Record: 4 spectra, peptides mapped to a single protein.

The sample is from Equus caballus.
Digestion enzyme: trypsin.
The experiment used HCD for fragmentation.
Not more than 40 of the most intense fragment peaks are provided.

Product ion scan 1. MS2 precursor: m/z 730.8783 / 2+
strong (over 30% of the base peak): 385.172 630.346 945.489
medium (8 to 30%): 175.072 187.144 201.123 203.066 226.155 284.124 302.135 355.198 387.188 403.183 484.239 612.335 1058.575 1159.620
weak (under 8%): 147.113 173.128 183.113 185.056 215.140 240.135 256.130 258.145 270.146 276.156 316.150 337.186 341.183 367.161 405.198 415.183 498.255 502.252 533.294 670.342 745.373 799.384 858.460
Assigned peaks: y1 +K at 147.11; y2 +E at 276.16; y3 +E at 405.20; y4 +K at 533.29; y5 +P at 630.35; y6 +D at 745.37; y7 +L at 858.46; y8 +S at 945.49; y9 +I at 1058.58; y10 +T at 1159.62; b2 +DS at 203.07; b3 +V at 302.14; b4 +T at 403.18; y2-H2O at 258.15; y3-H2O at 387.19; y5-H2O at 612.34; b2-H2O at 185.06; b3-H2O at 284.12; b4-H2O at 385.17; b5-H2O at 498.26; a2 at 175.07; int(VT-CO) at 173.13; int(VT-H2O) at 183.11; int(TI-CO) at 187.14; int(VT) at 201.12; int(TI) at 215.14; int(PK) at 226.16; int(SLD) at 316.15; int(PKE-H2O) at 337.19; int(DPK) at 341.18; int(PKE) at 355.20; int(PKEE) at 484.24
Top candidate: DSVTISLDPKEEK (near certain)

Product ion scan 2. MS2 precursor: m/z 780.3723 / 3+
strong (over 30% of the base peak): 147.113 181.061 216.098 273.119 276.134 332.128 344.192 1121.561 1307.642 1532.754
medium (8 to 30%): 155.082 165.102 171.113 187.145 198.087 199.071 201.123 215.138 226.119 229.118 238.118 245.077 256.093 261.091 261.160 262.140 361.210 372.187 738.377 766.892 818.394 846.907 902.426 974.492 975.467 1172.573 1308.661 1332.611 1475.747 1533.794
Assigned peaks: y1 +K at 147.11; y2 +D at 262.14; y3 +V at 361.21; y7 at 818.39; y9 +GV at 974.49; y10 +F at 1121.56; y12 +SV at 1307.64; y14 +PA at 1475.75; y14^2 at 738.38; y15 +G at 1532.75; y15^2 at 766.89; y16^2 +C(+57.02) at 846.91; b2 +SQ at 216.10; b3 +G at 273.12; b4 +V at 372.19; y17-NH3^2 at 902.43; y18-H2O^2 at 975.47; b2-H2O at 198.09; b2-NH3 at 199.07; b3-NH3 at 256.09; a4 at 344.19; int(GP) at 155.08; int(GPA) at 226.12; int(FQ) at 276.13
Top candidate: SQGVFQC(+57.02)GPASVFGVREGDVDK (near certain)

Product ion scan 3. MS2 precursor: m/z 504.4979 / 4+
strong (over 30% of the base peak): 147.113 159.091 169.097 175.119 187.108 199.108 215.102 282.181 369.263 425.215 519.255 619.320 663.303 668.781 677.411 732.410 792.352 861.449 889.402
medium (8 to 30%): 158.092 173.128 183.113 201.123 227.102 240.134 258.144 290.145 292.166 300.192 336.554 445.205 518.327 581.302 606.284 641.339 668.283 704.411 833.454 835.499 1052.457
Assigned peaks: y1 +R at 175.12; y4 +SQE at 519.26; y5 +S at 606.28; y6 +G at 663.30; y7 +E at 792.35; y8 +P at 889.40; y8^2 at 445.21; y9 +Y at 1052.46; b2 +VD at 215.10; y1-NH3 at 158.09; a2 at 187.11
Top candidate: VDVTEKYKYPEGSSQER (near certain)

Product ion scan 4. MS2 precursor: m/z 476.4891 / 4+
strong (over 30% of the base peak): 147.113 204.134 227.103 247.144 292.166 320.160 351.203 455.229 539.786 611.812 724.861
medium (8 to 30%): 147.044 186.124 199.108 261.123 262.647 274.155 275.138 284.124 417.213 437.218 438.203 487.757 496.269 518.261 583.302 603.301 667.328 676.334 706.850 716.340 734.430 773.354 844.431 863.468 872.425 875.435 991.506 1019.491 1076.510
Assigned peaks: y1 +K at 147.11; y2 +G at 204.13; y3 +F at 351.20; y6 +RQV at 734.43; y7 +E at 863.47; y8^2 +Q at 496.27; y9^2 +S at 539.79; y10^2 +S at 583.30; y11^2 +G at 611.81; y12^2 +E at 676.33; y13^2 +P at 724.86; b2 +YK at 292.17; b3 +Y at 455.23; y2-H2O at 186.12; y8-NH3^2 at 487.76; y11-NH3^2 at 603.30; y12-H2O^2 at 667.33; y13-NH3^2 at 716.34; b2-H2O at 274.16; b2-NH3 at 275.14; b3-H2O at 437.22; b3-NH3 at 438.20; int(PE-CO) at 199.11; int(PE) at 227.10; int(VF) at 247.14; int(YP) at 261.12; int(PEG) at 284.12; int(KYPE) at 518.26
Top candidate: YKYPEGSSQERQVFGK (near certain)

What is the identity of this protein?
protein-glutamine gamma-glutamyltransferase (TGM3, F6YMM5).

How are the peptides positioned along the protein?
SQGVFQCGPASVFGVREGDVDK (362-383), VDVTEKYKYPEGSSQER (435-451), YKYPEGSSQERQVFGK (441-456), DSVTISLDPKEEK (538-550).

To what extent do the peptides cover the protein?
57 of 694 residues, which is 8%.